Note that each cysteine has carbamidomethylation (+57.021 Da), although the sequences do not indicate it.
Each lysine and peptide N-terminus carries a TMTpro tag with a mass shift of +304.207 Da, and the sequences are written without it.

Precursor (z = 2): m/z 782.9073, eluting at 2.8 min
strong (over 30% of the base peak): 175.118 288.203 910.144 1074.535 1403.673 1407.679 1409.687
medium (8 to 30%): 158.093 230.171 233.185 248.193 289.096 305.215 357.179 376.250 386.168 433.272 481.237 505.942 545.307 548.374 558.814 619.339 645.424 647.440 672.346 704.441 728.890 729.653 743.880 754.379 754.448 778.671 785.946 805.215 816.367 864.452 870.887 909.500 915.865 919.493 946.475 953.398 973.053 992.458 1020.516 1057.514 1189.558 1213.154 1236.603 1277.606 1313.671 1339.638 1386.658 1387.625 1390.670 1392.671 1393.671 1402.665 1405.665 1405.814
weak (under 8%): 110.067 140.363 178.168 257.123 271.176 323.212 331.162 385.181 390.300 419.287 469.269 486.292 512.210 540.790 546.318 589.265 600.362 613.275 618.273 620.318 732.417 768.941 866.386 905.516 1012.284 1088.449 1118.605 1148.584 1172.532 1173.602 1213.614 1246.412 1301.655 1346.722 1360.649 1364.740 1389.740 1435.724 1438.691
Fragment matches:
175.118,y1
288.203,y2
545.307,y4
946.475,y7
1074.535,y8
1189.558,y9
376.250,b1
619.339,b3
732.417,b4
1020.516,b6
1277.606,b8
158.093,y1-17
271.176,y2-17
816.367,y6-17
1057.514,y8-17
1172.532,y9-17
386.168,int QQE
305.215,tag ion
Possible sequences:
1. ADQLCQQELR - 99%
Modifications: only the fixed ones; Monoisotopic mass: 1563.8000 Da; Explained intensity: 27%; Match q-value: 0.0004; From protein: Peripherin (PRPH, P41219); Residues: 140-149

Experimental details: Sample from Homo sapiens. Sample conditions: run type: fraction series; material: spinal cord tissue; extract: high-pH reversed-phase peptide fraction; fraction: 60. The proteins underwent trypsin digestion. Precursors were fragmented using HCD; instrument: Orbitrap Astral.